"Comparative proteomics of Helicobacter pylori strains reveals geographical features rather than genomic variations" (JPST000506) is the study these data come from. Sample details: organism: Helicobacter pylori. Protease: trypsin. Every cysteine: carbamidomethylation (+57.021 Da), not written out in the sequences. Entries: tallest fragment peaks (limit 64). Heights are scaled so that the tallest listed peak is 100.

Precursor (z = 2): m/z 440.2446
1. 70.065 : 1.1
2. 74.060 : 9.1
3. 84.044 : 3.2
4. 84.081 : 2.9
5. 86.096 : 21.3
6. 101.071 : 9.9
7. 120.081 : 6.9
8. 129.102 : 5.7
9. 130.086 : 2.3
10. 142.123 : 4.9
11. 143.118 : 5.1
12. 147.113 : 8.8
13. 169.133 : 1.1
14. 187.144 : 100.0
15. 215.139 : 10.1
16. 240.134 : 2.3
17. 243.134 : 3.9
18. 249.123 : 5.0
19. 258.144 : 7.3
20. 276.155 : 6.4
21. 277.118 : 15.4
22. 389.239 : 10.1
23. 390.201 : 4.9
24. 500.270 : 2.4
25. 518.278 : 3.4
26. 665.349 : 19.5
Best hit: TIFELEK
How sure: secure, 99%
Modifications: none | Monoisotopic mass: 878.4749 Da | Bond coverage: 5 of 6 | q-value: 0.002 | Organism: Helicobacter pylori | Order not shown by the fragments: T1-I2
Peaks accounted for: 147.113 is y1 +K | 276.155 is y2 +E | 389.239 is y3 +L | 518.278 is y4 +E | 665.349 is y5 +F | 215.139 is b2 +TI | 129.102 is y1-H2O | 130.086 is y1-NH3 | 258.144 is y2-H2O | 500.270 is y4-H2O | 74.060 is a1 | 187.144 is a2 | 243.134 is internal-EL | 249.123 is internal-FE-CO | 277.118 is internal-FE | 390.201 is internal-IFE | 84.044 is immonium E-H2O | 84.081 is immonium K-NH3 | 86.096 is immonium L/I | 120.081 is immonium F